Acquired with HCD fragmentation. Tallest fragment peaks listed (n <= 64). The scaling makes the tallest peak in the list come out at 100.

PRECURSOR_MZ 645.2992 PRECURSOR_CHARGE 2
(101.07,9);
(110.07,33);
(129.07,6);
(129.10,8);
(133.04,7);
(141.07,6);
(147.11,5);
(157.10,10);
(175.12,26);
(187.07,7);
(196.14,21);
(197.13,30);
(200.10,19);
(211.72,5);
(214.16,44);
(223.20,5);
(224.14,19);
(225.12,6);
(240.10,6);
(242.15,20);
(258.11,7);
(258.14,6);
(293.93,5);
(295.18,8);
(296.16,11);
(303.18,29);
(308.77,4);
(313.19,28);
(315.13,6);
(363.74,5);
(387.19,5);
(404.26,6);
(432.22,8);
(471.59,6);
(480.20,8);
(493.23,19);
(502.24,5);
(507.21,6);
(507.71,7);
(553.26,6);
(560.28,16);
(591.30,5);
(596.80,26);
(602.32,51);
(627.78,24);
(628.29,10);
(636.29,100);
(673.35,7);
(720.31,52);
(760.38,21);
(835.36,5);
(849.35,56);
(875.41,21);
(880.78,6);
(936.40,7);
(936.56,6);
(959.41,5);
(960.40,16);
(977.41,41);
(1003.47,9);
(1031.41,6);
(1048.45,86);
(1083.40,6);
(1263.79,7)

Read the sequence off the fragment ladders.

Precursor m/z = 645.2992, charge = 2+, neutral mass = 1288.584 Da.

Starting from water plus a proton (19.018), the y series reads from the C-terminus:
y1 175.12: +156.10 = R
y2 303.18: +128.06 = Q
y3 432.22: +129.04 = E
y4 560.28: +128.06 = Q
y5 720.31: +160.03 = C(+57.02)
y6 849.35: +129.04 = E
y7 977.41: +128.06 = Q
y8 1048.45: +71.04 = A
Remainder from the last y ion to MH+: 241.14 = a gap (could be L/I + Q, in either order)

b ladder, starting at 1.007 for a proton, read from the N-terminus:
b2 242.15: +241.14 = a gap (could be L/I + Q, in either order)
b3 313.19: +71.04 = A

So far the sequence reads [241.14 Da]AQEC(cam)QEQR, with masses in place of the unread parts.

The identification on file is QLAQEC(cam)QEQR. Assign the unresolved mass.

241.14 Da is QL, whose residues add up to 241.143.
Calculated mass 1288.583 Da; observed 1288.584 Da.

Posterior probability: 99%
Peaks accounted for:
  636.29 precursor-H2O²⁺
  1048.45 y8
  849.35 y6
  720.31 y5
  214.16 a2
  977.41 y7
  303.18 y2
  313.19 b3
  175.12 y1
  242.15 b2
  224.14 b2-H2O
  200.10 internal AQ
  560.28 y4
  296.16 b3-NH3
  101.07 a1
  432.22 y3
  295.18 b3-H2O
  480.20 y7-H2O²⁺
  258.11 internal QE
  133.04 C(cam) immonium
  225.12 b2-NH3
  553.26 b5-NH3
  240.10 internal QE-H2O